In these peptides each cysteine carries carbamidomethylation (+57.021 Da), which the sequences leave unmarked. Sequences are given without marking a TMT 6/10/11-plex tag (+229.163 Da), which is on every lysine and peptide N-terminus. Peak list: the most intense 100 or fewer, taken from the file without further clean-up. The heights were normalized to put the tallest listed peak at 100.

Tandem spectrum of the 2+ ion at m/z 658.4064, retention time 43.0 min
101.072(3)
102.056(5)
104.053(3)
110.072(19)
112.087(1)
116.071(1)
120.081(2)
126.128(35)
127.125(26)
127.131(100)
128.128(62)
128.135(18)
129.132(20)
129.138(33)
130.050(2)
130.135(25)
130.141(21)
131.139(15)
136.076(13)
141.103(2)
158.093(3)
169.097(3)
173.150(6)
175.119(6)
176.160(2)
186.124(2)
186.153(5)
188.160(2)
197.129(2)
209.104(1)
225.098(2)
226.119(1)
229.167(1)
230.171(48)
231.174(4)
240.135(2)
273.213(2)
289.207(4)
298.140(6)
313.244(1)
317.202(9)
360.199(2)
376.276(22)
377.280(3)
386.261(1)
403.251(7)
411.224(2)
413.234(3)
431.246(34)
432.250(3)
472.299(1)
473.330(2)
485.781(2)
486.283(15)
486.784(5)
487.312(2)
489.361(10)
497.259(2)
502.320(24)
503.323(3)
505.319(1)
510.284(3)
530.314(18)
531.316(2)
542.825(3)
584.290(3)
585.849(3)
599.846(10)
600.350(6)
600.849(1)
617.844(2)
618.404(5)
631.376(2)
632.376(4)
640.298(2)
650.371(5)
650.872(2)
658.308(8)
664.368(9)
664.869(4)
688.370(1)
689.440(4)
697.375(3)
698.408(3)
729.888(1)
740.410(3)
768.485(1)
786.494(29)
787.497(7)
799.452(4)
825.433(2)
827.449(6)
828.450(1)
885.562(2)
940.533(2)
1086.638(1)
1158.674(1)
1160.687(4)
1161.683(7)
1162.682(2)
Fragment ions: 102.06 Imm-E, 112.09 Imm-R-NH3, 126.13 reporter ion, 127.13 reporter ion, 127.13 reporter ion, 128.13 reporter ion, 128.14 reporter ion, 129.13 reporter ion, 129.14 reporter ion, 130.14 reporter ion, 130.14 reporter ion, 131.14 reporter ion, 230.17 whole tag, 231.17 whole tag iso1, 289.21 a1+, 298.14 int. PAE, 317.20 b1+, 376.28 y1+, 377.28 y1+ iso1, 411.22 int. PAEL, 489.36 y2+, 502.32 a3+, 503.32 a3+ iso1, 530.31 b3+, 531.32 b3+ iso1, 618.40 y3+, 689.44 y4+, 698.41 b5+, 768.49 y5-H2O+, 786.49 y5+, 787.50 y5+ iso1, 827.45 b6+, 828.45 b6+ iso1, 940.53 b7+
Best candidate: SGRPAELK, high, 90%
Modified residues: only the fixed ones
Monoisotopic mass: 1314.8025 Da
Cleavages seen: 6 of 7
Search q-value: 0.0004
Taxon: Mus musculus
Order taken from the database: G2-R3

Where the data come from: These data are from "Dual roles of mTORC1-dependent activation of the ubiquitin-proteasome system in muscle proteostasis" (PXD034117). Organism: Mus musculus. Sample conditions: material: skeletal muscle. The sample was digested using trypsin. Recorded on Q Exactive HF.